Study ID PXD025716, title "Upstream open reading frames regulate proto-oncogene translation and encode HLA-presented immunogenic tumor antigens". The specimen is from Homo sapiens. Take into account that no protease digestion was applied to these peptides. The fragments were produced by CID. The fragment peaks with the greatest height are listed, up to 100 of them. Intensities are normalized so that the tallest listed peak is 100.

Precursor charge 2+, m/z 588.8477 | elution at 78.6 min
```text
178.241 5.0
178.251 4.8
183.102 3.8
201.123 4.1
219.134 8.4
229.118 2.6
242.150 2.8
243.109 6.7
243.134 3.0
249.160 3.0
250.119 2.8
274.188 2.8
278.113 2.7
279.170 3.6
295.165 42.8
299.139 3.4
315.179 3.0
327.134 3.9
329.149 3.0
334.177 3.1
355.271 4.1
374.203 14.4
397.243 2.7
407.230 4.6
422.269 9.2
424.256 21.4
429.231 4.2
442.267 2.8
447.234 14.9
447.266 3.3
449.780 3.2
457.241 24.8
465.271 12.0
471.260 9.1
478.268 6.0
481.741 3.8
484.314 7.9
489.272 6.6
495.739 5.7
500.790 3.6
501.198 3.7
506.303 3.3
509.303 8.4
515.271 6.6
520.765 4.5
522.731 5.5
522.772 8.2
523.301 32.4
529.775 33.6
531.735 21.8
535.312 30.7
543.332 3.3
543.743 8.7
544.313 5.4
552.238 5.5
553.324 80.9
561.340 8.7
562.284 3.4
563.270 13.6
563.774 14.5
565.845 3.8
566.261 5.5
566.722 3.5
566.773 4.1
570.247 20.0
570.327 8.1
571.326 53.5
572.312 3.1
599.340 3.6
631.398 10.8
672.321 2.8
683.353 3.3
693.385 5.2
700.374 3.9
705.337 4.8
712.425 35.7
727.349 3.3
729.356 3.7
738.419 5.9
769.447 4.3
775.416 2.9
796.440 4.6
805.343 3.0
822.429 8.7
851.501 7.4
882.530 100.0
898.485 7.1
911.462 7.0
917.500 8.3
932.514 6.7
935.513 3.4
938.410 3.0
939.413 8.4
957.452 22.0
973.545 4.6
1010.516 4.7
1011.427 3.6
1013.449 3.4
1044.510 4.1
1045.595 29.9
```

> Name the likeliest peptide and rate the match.
KILEDIGLYL
Confidence: 99%
Lower-ranked matches: none in contention

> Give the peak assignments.
295.165 y2
334.177 internal-GLY
355.271 b3
465.271 y4
484.314 b4
523.301 b9++
599.340 b5
693.385 y6
712.425 b6
769.447 b7
822.429 y7
882.530 b8
917.500 y8-H2O
935.513 y8
1045.595 b9